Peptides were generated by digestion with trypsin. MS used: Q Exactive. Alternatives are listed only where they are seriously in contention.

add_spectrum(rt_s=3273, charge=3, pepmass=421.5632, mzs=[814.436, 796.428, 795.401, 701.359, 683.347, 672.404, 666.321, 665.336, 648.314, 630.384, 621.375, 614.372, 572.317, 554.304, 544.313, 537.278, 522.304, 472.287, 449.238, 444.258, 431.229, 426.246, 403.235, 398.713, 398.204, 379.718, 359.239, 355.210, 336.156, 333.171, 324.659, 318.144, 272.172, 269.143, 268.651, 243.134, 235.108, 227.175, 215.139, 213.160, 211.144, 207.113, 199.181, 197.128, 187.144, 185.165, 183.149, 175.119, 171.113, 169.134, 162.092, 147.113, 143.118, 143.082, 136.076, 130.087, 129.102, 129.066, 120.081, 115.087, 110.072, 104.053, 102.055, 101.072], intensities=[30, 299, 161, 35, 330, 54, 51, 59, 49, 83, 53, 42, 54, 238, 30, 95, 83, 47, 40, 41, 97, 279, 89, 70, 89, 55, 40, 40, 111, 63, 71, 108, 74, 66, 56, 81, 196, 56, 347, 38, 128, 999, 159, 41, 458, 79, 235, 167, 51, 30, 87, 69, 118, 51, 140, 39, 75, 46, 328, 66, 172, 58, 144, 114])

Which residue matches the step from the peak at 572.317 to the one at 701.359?
It works out to 129.042, which fits glutamate (E) (residue mass 129.043).

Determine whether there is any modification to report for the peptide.
No.

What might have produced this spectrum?
SFTLIEQATPR (very high)

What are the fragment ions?
207.11 -> a2; 187.14 -> int. TL-CO; 215.14 -> int. TL; 683.35 -> y6-H2O; 120.08 -> imm F; 796.43 -> y7-H2O; 426.25 -> y4-H2O; 554.30 -> y5-H2O; 235.11 -> b2; 175.12 -> y1; 199.18 -> int. LI-CO; 102.06 -> imm E; 101.07 -> imm Q; 336.16 -> b3; 318.14 -> b3-H2O; 431.23 -> b4-H2O; 398.20 -> int. QATP; 243.13 -> int. IE; 272.17 -> y2; 227.18 -> int. LI; 572.32 -> y5; 197.13 -> int. TL-H2O; 444.26 -> y4; 355.21 -> y3-H2O; 449.24 -> b4; 701.36 -> y6; 814.44 -> y7; 544.31 -> b5-H2O

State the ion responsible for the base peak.
At m/z 207.113: a2, corresponding to the first 2 residues (SF), charge 1+, minus CO.

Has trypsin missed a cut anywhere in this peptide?
None.

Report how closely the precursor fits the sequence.
Compared with the calculated m/z (421.5628), the error amounts to +0.9 ppm.